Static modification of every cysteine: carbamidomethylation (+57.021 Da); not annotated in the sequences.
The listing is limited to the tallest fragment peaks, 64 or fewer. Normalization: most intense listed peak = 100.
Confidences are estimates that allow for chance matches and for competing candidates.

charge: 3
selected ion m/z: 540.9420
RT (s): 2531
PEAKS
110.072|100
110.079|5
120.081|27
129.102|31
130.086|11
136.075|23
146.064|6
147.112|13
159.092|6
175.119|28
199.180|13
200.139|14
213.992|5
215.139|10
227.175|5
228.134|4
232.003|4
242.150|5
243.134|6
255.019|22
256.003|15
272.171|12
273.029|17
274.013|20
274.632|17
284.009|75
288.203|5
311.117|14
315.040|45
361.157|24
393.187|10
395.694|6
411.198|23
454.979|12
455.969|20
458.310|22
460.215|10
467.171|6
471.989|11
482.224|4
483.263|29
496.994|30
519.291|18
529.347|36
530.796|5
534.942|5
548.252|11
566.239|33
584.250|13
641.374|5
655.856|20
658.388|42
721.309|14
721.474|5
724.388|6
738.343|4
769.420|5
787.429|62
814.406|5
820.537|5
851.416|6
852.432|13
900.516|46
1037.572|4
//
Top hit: [Acetyl]-MHSSVHLEEAGILR (very high)
Calculated monoisotopic mass: 1619.8090 Da | Mass error: -3.0 ppm | Intensity explained: 54% | Bond coverage: 10 of 13 | Observed mass: 1619.804 Da | Residues the ladder does not order: S3-V5, G11-I12
What each peak is:
mz,ion
110.072,imm H
787.429,y7
900.516,y8
658.388,y6
529.347,y5
566.239,b5-H2O
483.263,y13^3
175.119,y1
361.157,b6^2
411.198,int HSSV
458.310,y4
655.856,y12^2
519.291,y9^2
311.117,b2
721.309,b6
199.180,int IL-CO
584.250,b5
215.139,int LE-CO
467.171,b4-H2O
146.064,a1
243.134,int LE
724.388,y13^2
769.420,y7-H2O
534.942,precursor-H2O^3
242.150,int AGI
288.203,y2
227.175,int IL
1037.572,y9
482.224,b8^2

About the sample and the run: The sample material stems from Homo sapiens. Fragment ions were generated by HCD.